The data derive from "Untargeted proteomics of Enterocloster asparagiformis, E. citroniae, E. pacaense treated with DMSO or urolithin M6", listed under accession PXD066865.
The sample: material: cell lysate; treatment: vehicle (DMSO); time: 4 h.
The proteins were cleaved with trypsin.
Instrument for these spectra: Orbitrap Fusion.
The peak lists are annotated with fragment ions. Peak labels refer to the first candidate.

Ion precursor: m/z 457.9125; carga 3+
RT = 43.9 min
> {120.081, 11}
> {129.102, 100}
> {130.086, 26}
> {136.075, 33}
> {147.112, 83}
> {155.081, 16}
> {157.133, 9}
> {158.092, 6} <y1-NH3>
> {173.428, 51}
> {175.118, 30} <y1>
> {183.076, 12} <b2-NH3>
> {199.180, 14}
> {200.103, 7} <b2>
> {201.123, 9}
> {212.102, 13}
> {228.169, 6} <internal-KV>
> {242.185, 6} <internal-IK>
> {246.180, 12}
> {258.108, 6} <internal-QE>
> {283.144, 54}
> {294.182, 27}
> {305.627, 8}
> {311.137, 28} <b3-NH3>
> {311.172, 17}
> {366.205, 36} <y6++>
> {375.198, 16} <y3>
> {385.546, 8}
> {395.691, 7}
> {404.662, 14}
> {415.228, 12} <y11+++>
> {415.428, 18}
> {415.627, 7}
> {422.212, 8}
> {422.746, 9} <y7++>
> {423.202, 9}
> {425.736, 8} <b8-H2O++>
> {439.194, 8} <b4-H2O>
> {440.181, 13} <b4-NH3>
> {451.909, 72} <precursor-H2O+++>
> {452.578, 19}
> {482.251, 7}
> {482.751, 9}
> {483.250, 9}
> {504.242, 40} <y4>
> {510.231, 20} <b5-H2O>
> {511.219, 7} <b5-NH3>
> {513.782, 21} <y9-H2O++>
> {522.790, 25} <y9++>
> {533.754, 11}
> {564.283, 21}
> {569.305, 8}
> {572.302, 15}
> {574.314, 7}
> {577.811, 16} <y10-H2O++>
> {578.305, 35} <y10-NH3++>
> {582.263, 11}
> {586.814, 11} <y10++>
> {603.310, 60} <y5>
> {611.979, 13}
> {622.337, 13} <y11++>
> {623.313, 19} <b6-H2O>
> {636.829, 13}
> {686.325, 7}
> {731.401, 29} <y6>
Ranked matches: {"QAQEAIKVEAER": "very strong"}
Modified residues: none
Molecular formula: C57H98N18O21
Theoretical neutral mass: 1370.7154 Da
Mass error: +0.2 ppm
Explained intensity: 45%
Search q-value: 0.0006
Organism: [Clostridium] asparagiforme
Observed mass: 1370.716 Da
Order taken from the database: E4-A5, A10-E11